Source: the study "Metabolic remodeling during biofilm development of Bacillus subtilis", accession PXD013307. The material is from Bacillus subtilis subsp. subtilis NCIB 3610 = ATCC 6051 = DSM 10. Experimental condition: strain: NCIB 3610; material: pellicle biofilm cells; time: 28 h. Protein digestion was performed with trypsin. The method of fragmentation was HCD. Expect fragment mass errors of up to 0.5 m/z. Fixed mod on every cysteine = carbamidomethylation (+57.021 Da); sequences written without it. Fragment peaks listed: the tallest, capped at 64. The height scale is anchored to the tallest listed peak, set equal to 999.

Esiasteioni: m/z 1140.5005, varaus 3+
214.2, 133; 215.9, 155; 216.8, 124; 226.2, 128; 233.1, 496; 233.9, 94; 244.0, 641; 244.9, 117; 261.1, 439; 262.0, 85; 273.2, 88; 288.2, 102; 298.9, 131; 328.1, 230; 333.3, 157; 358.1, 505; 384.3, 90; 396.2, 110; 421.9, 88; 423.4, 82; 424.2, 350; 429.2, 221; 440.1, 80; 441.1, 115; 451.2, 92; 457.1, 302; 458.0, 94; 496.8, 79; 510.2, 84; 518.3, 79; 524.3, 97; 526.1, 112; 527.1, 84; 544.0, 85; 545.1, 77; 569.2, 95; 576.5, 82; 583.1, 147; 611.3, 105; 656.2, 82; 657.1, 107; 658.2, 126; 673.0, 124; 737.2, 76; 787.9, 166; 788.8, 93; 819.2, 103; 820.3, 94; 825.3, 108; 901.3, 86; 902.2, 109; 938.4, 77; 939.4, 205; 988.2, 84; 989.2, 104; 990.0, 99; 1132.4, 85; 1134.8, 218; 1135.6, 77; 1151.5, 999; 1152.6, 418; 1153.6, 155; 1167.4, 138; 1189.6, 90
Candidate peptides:
  NENVSNPM[Oxidation]QHYDLSEAPYYPDDLQSYWK - 99%
Mods: oxidation on M8
Calculated mass: 3418.4725 Da
Error: +2.1 ppm
Bond coverage: 10 of 27
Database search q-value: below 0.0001
Protein match: Uncharacterized protein YxbC (yxbC, P46327)
Neutral mass: 3418.480 Da
Residues the ladder does not order: N1-E2, S5-N6, P7-M8, Q9-H10, Y11-A16, P17-Y19, P20-D21, D22-Q24, S25-K28
Fragment assignments: 583.1 y4, 939.4 y7, 1151.5 y9, 787.9 y12++, 244.0 b2, 358.1 b3, 457.1 b4, 658.2 b6, 902.2 b8, 1167.4 b10, 440.1 b4-NH3, 737.2 b7-H2O, 429.2 a4, 458.0 b4 13C, 1152.6 y9 13C